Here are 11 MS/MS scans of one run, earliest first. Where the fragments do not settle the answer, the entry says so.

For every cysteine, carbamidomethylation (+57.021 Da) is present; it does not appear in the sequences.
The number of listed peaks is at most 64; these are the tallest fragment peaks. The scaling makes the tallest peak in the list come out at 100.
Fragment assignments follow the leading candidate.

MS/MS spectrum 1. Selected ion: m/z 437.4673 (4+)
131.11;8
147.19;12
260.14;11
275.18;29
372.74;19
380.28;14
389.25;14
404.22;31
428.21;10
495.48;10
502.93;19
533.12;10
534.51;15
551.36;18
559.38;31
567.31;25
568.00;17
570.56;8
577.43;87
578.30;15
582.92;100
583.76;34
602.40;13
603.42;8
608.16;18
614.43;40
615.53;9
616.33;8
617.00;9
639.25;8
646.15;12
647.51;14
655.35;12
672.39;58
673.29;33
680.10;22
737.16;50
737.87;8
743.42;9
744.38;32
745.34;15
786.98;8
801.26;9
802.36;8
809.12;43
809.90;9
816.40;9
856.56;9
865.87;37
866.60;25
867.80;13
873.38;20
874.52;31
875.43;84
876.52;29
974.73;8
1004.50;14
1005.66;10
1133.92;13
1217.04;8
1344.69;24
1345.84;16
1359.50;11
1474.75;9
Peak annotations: none made
Peptide matches: no confident match

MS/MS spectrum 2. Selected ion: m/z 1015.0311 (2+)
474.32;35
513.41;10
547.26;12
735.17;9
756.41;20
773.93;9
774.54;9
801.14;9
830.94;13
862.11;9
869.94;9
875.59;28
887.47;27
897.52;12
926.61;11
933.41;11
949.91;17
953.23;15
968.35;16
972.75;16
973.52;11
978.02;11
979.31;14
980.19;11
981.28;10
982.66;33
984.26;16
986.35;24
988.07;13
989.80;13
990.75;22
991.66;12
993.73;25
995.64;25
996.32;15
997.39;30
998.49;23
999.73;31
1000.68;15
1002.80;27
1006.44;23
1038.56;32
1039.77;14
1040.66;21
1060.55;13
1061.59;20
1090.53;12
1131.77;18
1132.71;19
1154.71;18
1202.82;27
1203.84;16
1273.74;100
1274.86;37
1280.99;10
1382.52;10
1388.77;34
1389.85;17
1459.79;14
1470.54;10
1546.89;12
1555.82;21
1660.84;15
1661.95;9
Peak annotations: y5 = 547.26; y11 = 1202.82; y12 +A = 1273.74; y13 +D = 1388.77; y14 +A = 1459.79; b7 = 756.41; y15-NH3 = 1555.82; y11 M+1 = 1203.84; y12 M+1 = 1274.86; y13 M+1 = 1389.85
Peptide matches:
* AEQKLADARAELADIDTAK, 60%
* AAILNSANAAAANTTAKPETK via the M+1 peak, 5%
* something unlisted, 35%
The fragments do not clearly separate these candidates.

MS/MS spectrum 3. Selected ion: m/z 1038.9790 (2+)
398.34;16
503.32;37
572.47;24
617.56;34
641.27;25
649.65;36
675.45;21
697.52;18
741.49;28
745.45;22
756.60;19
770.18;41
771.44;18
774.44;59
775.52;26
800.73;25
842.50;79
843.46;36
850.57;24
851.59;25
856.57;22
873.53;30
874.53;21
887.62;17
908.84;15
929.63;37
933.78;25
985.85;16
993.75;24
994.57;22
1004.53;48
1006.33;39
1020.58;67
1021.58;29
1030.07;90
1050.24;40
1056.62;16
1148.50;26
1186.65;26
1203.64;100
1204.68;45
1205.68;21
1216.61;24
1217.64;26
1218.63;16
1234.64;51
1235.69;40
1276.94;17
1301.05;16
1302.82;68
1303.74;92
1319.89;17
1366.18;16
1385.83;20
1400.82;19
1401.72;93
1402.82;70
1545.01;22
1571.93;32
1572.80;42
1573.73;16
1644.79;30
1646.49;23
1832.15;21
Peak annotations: none made
Peptide matches: not identified

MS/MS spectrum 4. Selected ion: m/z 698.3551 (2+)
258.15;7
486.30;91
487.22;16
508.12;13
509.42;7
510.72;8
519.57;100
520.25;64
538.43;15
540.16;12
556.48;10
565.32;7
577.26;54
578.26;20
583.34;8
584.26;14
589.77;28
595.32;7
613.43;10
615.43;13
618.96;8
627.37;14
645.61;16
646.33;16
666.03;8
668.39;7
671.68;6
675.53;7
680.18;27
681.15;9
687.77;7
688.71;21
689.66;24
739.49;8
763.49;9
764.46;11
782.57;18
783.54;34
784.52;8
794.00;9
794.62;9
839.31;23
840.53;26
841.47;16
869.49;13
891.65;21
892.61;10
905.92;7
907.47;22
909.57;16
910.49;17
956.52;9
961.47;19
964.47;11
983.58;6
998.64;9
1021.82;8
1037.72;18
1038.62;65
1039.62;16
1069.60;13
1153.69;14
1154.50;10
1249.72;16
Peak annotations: none made
Peptide matches: no reliable match

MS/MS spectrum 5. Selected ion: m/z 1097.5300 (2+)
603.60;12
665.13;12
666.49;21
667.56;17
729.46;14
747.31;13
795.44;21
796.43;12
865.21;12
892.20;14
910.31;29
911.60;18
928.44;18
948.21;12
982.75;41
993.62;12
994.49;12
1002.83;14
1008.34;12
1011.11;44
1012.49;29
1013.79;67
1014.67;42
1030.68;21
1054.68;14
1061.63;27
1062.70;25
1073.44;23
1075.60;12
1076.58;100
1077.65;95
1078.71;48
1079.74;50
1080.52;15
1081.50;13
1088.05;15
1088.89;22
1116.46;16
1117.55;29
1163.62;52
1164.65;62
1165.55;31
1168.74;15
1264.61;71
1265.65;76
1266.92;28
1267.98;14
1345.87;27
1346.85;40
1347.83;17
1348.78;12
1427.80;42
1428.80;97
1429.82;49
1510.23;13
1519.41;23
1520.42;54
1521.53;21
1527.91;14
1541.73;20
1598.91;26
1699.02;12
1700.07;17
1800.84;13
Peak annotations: none made
Peptide matches: no confident match

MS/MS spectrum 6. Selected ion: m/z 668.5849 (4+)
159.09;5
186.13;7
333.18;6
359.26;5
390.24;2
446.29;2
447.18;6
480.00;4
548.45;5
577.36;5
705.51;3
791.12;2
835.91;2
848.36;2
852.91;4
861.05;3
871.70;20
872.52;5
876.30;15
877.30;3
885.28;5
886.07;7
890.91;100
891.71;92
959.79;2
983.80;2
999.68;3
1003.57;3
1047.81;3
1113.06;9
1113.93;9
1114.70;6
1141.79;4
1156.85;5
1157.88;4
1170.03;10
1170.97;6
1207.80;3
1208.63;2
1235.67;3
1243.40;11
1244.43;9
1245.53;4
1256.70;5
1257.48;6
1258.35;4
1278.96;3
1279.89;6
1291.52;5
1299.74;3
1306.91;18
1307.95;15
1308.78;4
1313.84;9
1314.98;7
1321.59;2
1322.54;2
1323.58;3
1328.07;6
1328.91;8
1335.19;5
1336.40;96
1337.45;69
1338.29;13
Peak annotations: none made
Peptide matches: none found

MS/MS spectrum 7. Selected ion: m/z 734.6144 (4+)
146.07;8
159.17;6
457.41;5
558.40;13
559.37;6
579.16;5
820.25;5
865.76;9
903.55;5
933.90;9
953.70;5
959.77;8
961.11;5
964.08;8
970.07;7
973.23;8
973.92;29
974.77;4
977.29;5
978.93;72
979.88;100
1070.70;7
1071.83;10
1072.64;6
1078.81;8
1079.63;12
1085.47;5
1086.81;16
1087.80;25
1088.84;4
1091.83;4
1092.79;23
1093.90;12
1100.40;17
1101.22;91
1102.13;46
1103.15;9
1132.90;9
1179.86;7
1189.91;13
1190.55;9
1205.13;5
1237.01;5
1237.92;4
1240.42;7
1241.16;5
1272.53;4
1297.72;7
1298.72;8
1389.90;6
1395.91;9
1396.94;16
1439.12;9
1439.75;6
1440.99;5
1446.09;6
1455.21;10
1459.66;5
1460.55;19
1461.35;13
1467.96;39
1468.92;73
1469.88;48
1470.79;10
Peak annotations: none made
Peptide matches: no confident match

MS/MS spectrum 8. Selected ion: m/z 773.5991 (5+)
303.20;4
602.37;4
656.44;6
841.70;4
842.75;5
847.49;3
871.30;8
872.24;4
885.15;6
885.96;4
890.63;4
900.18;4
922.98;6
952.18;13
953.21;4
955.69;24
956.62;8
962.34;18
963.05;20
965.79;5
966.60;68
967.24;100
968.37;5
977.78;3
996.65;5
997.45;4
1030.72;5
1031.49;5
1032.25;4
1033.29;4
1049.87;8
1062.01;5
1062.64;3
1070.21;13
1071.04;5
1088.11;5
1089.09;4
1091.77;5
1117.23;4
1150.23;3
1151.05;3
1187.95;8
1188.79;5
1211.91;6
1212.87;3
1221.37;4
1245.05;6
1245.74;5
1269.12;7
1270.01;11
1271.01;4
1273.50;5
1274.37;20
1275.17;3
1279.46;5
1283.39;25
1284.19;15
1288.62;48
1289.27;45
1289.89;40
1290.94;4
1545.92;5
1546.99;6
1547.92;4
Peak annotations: none made
Peptide matches: not identified

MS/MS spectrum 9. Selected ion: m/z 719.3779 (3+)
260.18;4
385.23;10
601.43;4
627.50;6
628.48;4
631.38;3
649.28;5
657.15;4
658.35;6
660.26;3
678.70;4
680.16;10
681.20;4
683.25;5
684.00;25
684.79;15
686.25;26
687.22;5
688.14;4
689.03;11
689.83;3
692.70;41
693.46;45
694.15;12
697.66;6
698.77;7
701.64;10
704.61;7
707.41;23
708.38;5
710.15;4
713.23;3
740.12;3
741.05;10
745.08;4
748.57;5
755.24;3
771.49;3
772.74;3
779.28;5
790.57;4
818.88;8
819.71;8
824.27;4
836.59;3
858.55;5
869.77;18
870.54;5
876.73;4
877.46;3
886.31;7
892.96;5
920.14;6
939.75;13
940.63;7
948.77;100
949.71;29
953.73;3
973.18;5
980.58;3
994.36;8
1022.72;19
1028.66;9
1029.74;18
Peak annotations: none made
Peptide matches: unassigned

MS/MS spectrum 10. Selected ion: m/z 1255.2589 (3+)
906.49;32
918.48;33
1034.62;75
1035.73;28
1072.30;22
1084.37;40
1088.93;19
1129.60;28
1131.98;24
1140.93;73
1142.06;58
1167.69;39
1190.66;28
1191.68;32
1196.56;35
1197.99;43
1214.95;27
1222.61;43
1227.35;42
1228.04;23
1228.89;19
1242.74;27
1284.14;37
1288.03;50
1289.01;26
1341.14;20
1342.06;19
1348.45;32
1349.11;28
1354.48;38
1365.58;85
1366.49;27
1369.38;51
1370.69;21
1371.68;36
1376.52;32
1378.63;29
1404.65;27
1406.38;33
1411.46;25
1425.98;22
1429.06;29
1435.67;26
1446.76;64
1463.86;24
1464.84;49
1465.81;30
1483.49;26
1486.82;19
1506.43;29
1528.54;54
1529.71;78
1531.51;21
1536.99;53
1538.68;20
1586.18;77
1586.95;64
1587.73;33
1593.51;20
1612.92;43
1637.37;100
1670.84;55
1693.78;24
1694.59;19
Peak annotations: none made
Peptide matches: unassigned

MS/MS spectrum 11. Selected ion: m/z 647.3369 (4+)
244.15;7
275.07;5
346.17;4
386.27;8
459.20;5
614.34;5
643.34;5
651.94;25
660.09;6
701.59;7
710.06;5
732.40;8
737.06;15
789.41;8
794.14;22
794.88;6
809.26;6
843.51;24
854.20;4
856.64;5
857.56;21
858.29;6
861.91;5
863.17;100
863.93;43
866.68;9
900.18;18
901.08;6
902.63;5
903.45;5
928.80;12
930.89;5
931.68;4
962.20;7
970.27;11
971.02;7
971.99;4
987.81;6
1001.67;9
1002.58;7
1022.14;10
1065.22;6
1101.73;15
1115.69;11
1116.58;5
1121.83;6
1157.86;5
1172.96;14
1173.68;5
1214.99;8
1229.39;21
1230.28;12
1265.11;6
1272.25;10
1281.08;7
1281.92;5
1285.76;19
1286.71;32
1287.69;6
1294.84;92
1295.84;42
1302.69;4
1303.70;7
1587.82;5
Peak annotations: none made
Peptide matches: not identified

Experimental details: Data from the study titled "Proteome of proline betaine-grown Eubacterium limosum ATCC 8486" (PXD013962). Material from Eubacterium limosum was analysed. Sample conditions: strain: ATCC 8486; material: cells; medium: defined medium with 50 mM proline betaine; treatment: growth substrate proline betaine. Proteins were digested with trypsin. Tandem mass spectra were obtained on Orbitrap Fusion. Fragment masses are of low resolution, good to about 0.5 m/z.